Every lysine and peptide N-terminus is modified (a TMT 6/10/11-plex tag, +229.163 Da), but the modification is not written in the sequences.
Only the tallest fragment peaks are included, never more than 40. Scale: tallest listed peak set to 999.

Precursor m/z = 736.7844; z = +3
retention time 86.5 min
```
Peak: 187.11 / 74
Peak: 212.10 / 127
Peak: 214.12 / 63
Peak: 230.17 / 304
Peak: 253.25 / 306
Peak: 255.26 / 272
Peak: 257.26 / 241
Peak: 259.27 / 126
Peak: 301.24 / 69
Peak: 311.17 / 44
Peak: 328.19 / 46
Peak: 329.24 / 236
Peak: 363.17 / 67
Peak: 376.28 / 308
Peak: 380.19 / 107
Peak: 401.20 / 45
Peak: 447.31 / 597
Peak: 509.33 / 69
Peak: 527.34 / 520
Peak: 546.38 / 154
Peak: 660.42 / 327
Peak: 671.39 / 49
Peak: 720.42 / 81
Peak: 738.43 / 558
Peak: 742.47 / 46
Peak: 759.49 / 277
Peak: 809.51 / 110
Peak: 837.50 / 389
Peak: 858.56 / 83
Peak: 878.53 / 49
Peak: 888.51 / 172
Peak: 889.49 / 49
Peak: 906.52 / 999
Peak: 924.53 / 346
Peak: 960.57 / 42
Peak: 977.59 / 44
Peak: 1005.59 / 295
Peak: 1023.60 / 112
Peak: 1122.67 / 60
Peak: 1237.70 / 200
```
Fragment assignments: 376.28 is y1 +K, 447.31 is y2 +A, 546.38 is y3 +V, 660.42 is y4 +N, 759.49 is y5 +V, 858.56 is y6 +V, 329.24 is b1 +V, 527.34 is b3 +PT, 738.43 is b5 +PN, 837.50 is b6 +V, 924.53 is b7 +S, 1023.60 is b8 +V, 1122.67 is b9 +V, 1237.70 is b10 +D, 742.47 is y5-NH3, 509.33 is b3-H2O, 720.42 is b5-H2O, 906.52 is b7-H2O, 1005.59 is b8-H2O, 301.24 is a1, 809.51 is a6, 187.11 is VS internal, 212.10 is PN internal, 214.12 is NV internal, 311.17 is PNV internal, 328.19 is VDL internal, 401.20 is SVVD internal, 230.17 is whole tag
Best candidate: VPTPNVSVVDLVVNVAK
Match probability: 0.99
Modified residues: only the fixed ones; Chemical formula: C95[13C]8H176N22[15N]2O28; Precursor mass error: +0.8 ppm; Cleavages seen: 14 of 16; Residues the ladder does not order: P2-T3, P4-N5

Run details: The analysed material came from Lathyrus oleraceus subsp. oleraceus. Experimental condition: material: seed protein isolate. Proteins were cut into peptides with trypsin. The data come from Q Exactive.